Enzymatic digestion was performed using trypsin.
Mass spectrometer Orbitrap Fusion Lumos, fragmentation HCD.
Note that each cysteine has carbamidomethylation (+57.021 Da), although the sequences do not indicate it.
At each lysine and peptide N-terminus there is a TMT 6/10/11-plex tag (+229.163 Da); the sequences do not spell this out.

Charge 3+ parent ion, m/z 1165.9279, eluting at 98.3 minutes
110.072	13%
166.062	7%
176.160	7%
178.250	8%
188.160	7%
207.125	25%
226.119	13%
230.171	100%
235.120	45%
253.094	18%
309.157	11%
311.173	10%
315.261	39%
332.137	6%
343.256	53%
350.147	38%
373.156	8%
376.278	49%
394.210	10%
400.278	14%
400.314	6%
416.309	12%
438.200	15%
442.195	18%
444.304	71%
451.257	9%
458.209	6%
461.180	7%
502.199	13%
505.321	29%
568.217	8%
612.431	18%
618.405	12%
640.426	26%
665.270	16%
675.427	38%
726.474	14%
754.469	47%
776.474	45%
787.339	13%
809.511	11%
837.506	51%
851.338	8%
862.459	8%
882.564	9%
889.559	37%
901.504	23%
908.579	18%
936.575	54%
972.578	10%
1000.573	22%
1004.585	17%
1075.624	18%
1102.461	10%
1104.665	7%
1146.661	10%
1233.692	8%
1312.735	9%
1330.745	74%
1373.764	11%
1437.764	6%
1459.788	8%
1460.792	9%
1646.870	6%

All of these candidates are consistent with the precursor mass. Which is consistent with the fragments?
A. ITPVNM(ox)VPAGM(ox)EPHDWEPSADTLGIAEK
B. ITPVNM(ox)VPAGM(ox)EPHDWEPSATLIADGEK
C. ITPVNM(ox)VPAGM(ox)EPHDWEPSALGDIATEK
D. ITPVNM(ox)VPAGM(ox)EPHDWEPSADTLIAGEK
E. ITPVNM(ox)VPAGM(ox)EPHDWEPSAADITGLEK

E, peptide ITPVNM(ox)VPAGM(ox)EPHDWEPSAADITGLEK. Matched b and y ion counts: 13 for A, 13 for B, 13 for C, 13 for D and 18 for E.

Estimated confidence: 99%
Assigned peaks: 110.072 [H immonium], 207.125 [int(PH-CO)], 226.119 [int(PAG)], 230.171 [intact tag], 235.120 [int(PH)], 253.094 [int(HD)], 311.173 [int(PVN)], 315.261 [a(1)+], 343.256 [b(1)+], 350.147 [int(PHD)], 373.156 [int(PAGM(ox))], 376.278 [y(1)+], 416.309 [a(2)+], 442.195 [int(PSAAD)], 444.304 [b(2)+], 458.209 [int(PVNM(ox))], 502.199 [int(PAGM(ox)E)], 505.321 [y(2)+], 568.217 [int(HDWE)], 612.431 [a(4)+], 618.405 [y(3)+], 640.426 [b(4)+], 665.270 [int(PHDWE)], 675.427 [y(4)+], 726.474 [a(5)+], 754.469 [b(5)+], 776.474 [y(5)+], 837.506 [b(6)-CH4SO+], 889.559 [y(6)+], 901.504 [b(6)+], 936.575 [b(7)-CH4SO+], 972.578 [a(7)+], 1000.573 [b(7)+], 1004.585 [y(7)+], 1075.624 [y(8)+], 1104.665 [b(9)-CH4SO+], 1146.661 [y(9)+], 1233.692 [y(10)+], 1312.735 [y(11)-H2O+], 1330.745 [y(11)+], 1437.764 [b(12)-CH4SO+], 1459.788 [y(12)+], 1460.792 [y(12)+ 13C]